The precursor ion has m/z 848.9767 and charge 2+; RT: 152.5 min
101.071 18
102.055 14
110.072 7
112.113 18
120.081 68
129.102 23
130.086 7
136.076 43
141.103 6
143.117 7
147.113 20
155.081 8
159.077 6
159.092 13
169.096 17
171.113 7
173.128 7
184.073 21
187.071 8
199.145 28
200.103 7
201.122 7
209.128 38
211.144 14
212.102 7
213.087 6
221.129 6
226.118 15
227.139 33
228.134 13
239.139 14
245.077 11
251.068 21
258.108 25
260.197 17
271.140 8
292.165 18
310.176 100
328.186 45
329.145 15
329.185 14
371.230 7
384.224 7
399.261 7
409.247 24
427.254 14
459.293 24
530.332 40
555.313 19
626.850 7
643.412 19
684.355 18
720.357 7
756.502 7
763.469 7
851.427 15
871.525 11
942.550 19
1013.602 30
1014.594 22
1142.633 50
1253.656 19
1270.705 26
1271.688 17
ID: [Delta:H(2)C(2)]-ISTVQEAADLIAAQIK (good, 90%)
Calculated mass: 1695.9407 Da
Mass error: -1.1 ppm
Cleavages seen: 13 of 15
Protein: Acyl carrier protein (D9Q98_006087, A0A9D4TX75)
Protein positions: 99-114
Measured neutral mass: 1695.939 Da
Order not shown by the fragments: I1-S2, A13-Q14
Interpreted peaks: 310.176 -> b3-H2O+, 1142.633 -> y11+, 328.186 -> b3+, 530.332 -> y5+, 209.128 -> b2-H2O+, 227.139 -> b2+, 1013.602 -> y10+, 199.145 -> a2+, 1270.705 -> y12+, 258.108 -> int(QE), 459.293 -> y4+, 409.247 -> b4-H2O+, 129.102 -> y1-H2O+, 147.113 -> y1+, 1253.656 -> y12-NH3+, 942.550 -> y9+, 643.412 -> y6+, 555.313 -> b5+, 101.071 -> immonium Q, 684.355 -> b6+, 112.113 -> a1+, 260.197 -> y2+, 329.145 -> int(QEA), 102.055 -> immonium E, 427.254 -> b4+, 228.134 -> int(VQ), 871.525 -> y8+, 187.071 -> int(AD), 271.140 -> int(AAQ), 201.122 -> int(TV), 371.230 -> y3-NH3+, 173.128 -> int(TV-CO), 130.086 -> y1-NH3+, 399.261 -> a4+, 756.502 -> y7+, 384.224 -> int(IAAQ), 200.103 -> int(AQ), 626.850 -> y12-H2O++, 159.077 -> int(AD-CO)

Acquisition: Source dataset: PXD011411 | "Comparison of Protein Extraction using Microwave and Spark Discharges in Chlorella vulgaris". Material from Chlorella vulgaris was analysed. Recorded for this sample: material: whole cells; treatment: spark discharge; extract: pellet; time: directly processed. The protein sample was treated with trypsin for digestion. Fragmentation: HCD; instrument: Q Exactive.